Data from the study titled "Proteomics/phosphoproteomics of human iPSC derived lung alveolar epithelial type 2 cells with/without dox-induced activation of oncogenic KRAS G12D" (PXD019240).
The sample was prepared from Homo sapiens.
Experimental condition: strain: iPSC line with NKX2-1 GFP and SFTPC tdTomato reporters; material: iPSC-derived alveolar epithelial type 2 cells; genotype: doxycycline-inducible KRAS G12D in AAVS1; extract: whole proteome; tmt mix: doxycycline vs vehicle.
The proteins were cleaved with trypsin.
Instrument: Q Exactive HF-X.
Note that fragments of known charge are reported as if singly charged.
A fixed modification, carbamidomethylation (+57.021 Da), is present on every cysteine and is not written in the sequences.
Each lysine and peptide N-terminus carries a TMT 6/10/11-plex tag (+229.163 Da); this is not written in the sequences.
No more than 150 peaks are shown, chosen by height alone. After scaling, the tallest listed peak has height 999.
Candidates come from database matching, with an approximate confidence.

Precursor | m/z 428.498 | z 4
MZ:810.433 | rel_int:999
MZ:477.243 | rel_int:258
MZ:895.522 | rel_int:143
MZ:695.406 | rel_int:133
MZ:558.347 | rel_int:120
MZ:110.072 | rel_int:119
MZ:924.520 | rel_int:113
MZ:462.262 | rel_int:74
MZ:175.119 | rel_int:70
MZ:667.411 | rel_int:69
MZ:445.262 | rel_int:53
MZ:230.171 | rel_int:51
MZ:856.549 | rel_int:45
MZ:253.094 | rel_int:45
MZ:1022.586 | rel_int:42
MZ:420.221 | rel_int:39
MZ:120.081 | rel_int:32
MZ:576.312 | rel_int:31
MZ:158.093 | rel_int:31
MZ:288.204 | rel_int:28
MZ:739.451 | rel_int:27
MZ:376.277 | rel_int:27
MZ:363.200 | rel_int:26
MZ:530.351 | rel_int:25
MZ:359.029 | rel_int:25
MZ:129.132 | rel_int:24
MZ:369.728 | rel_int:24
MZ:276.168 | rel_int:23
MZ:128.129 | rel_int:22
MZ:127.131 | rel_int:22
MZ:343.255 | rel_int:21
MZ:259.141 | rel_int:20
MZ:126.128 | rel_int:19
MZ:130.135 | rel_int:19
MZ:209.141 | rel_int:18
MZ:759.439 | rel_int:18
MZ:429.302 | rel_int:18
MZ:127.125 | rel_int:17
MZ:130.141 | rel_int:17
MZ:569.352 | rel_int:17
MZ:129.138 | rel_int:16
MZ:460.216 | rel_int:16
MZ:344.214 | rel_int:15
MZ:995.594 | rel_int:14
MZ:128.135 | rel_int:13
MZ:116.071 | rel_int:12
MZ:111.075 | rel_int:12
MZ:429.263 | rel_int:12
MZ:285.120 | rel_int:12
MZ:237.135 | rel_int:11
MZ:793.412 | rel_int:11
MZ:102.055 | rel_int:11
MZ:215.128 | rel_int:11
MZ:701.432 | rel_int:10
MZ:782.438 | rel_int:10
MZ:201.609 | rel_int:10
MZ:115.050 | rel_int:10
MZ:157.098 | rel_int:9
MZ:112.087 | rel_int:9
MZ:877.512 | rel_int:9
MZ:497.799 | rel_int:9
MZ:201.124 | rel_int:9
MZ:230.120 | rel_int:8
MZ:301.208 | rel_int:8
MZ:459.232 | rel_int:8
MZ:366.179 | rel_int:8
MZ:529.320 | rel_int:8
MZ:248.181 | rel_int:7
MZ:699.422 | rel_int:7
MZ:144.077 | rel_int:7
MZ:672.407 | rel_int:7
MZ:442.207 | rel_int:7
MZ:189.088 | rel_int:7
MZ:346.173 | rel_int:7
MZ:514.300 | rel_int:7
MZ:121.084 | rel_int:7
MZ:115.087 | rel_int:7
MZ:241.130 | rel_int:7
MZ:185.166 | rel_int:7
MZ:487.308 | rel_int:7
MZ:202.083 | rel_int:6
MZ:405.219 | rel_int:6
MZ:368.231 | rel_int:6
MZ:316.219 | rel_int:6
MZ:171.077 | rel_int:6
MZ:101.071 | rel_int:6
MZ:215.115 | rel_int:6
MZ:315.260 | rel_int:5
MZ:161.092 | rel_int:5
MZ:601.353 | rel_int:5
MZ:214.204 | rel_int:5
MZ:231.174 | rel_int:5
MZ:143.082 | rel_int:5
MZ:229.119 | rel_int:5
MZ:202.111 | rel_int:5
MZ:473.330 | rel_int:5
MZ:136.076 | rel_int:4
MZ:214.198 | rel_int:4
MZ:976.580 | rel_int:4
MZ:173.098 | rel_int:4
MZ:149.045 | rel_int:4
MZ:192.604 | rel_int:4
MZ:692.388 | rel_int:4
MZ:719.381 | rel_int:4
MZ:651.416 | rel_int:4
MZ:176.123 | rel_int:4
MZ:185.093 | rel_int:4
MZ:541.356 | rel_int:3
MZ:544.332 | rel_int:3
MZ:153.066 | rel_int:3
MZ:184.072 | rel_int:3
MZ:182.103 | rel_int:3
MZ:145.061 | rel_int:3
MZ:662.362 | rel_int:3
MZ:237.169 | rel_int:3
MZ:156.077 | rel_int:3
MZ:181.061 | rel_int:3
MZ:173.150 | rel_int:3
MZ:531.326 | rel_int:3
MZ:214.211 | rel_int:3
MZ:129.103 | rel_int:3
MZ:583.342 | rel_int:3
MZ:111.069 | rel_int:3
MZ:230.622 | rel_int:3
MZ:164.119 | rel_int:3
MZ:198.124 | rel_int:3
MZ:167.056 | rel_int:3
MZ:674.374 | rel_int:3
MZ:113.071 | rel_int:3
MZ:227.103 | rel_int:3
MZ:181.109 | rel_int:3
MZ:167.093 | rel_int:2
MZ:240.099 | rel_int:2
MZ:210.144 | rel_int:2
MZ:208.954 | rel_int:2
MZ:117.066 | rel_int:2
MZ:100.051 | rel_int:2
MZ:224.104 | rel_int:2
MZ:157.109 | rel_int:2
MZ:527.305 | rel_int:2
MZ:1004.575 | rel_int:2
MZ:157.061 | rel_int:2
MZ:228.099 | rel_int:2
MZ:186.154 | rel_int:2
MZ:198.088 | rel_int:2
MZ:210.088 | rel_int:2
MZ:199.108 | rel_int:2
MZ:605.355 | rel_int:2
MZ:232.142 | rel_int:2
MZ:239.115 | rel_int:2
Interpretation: SQIHDIVLVGGSTR (0.99)
Molecular formula: C71[13C]4H128N21[15N]O23 | Theoretical neutral mass: 1709.9627 Da | Explained intensity: 73% | Backbone bonds with an ion: 12 of 13 | Precursor neutral mass: 1709.963 Da
Peak identities: Q immonium at 101.071 | H immonium at 110.072 | H immonium M+1 at 111.075 | R-NH3 immonium at 112.087 | internal GG at 115.050 | internal GS-CO at 117.066 | reporter at 126.128 | reporter at 127.125 | reporter at 127.131 | reporter at 128.129 | reporter at 128.135 | internal VG-CO at 129.103 | reporter at 129.132 | reporter at 129.138 | reporter at 130.135 | reporter at 130.141 | internal GS at 145.061 | internal VG at 157.098 | y1-H2O at 157.109 | y1-NH3 at 158.093 | internal ST-CO at 161.092 | internal ST-H2O at 171.077 | y3-H2O^2 at 173.098 | y1 at 175.119 | y1 M+1 at 176.123 | y3^2 at 182.103 | internal GGS-H2O at 184.072 | internal ST at 189.088 | internal DI-CO at 201.124 | y4-H2O^2 at 201.609 | internal GGS at 202.083 | y4-H2O^2 M+1 at 202.111 | internal DI at 229.119 | y5-H2O^2 at 230.120 | cleaved tag at 230.171 | y5-H2O^2 M+1 at 230.622 | cleaved tag M+1 at 231.174 | internal HD at 253.094 | y2-NH3 at 259.141 | y2 at 276.168 | y3-NH3 at 346.173 | y3 at 363.200 | internal IHD at 366.179 | y4 at 420.221 | b2 at 445.262 | y5-H2O at 459.232 | y5-NH3 at 460.216 | b6^2 at 462.262 | y5 at 477.243 | a3 at 530.351 | b3 at 558.347 | y6 at 576.312 | a4 at 667.411 | b4 at 695.406 | a5 at 782.438 | b5-NH3 at 793.412 | b5 at 810.433 | b7-H2O at 1004.575 | b7 at 1022.586